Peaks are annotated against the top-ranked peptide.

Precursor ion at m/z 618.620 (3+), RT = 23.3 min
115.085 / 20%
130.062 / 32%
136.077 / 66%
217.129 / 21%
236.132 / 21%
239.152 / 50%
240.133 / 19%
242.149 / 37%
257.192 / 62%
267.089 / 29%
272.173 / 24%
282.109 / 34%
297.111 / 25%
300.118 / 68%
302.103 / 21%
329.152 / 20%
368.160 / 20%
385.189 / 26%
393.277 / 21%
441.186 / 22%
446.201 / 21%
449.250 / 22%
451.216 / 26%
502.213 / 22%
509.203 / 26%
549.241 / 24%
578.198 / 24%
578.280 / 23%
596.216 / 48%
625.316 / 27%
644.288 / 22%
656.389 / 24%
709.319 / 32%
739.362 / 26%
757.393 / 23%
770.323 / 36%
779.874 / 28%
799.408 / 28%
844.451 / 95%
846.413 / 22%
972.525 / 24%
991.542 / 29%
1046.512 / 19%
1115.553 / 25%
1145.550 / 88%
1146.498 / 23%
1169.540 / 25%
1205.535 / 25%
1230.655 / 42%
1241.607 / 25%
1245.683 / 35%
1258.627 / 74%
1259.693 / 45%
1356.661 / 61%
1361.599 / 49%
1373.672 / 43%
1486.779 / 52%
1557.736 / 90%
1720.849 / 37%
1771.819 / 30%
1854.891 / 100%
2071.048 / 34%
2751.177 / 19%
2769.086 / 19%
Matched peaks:
297.111 → y2 +YD
596.216 → y5 +PSD
502.213 → b4
1145.550 → b9
1258.627 → b10 +L
1557.736 → b13 +PSD
578.198 → y5-H2O
1241.607 → b10-NH3
282.109 → PSD-H2O internal
300.118 → PSD internal
136.077 → imm Y
Possible sequences:
1. DKEETKDWILPSDYD - highly likely
Theoretical neutral mass: 1852.8367 Da | Protein: Calumenin (CALU, O43852) | Protein positions: 250-264 | Precursor neutral mass: 1852.838 Da | Order not shown by the fragments: D1-E4, T5-I9, P11-D13, Y14-D15

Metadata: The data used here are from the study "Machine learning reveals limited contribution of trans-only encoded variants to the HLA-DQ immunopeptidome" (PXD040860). The sample originates from Homo sapiens. These are peptides measured without any protease digest. Instrument used: TripleTOF 5600.